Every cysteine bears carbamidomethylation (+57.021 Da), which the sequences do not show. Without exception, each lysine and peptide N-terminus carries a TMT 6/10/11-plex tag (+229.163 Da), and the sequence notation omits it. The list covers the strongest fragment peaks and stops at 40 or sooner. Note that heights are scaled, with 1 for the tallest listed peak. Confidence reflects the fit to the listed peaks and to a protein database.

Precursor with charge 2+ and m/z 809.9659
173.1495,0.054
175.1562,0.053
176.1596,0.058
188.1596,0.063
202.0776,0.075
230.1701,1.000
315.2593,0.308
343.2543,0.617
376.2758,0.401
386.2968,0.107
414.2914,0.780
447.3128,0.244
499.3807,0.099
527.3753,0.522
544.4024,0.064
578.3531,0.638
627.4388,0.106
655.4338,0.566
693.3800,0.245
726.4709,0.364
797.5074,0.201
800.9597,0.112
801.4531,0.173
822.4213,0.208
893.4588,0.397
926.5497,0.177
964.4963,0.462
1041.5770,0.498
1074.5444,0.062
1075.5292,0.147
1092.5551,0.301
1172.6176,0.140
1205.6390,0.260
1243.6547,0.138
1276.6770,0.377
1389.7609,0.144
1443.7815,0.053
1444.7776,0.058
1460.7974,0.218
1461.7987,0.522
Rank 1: LAIQAAEDMAK (0.50); else LALQAAEDMAK (0.50)
Leucine and isoleucine cannot be told apart here.
Precursor neutral mass: 1617.917 Da
Fragment annotation, assuming the first: whole tag 230.1701, a1 315.2593, b1 343.2543, y1 376.2758, a2 386.2968, b2 414.2914, y2 447.3128, a3 499.3807, b3 527.3753, y3 578.3531, a4 627.4388, b4 655.4338, y4 693.3800, b5 726.4709, b6 797.5074, precursor-H2O(2+) 800.9597, precursor-NH3(2+) 801.4531, y5 822.4213, y6 893.4588, b7 926.5497, y7 964.4963, b8 1041.5770, y8-H2O 1074.5444, y8-NH3 1075.5292, y8 1092.5551, b9 1172.6176, y9 1205.6390, b10 1243.6547, y10 1276.6770

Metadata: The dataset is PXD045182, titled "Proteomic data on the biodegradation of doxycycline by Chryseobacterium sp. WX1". This one is from Chryseobacterium sp. P567. Sample conditions: strain: WX1; material: cells; time: 24 h; medium: doxycycline degradation medium. The sample was digested using trypsin. Peptides were fragmented with HCD and the spectra were recorded on Orbitrap Exploris 480.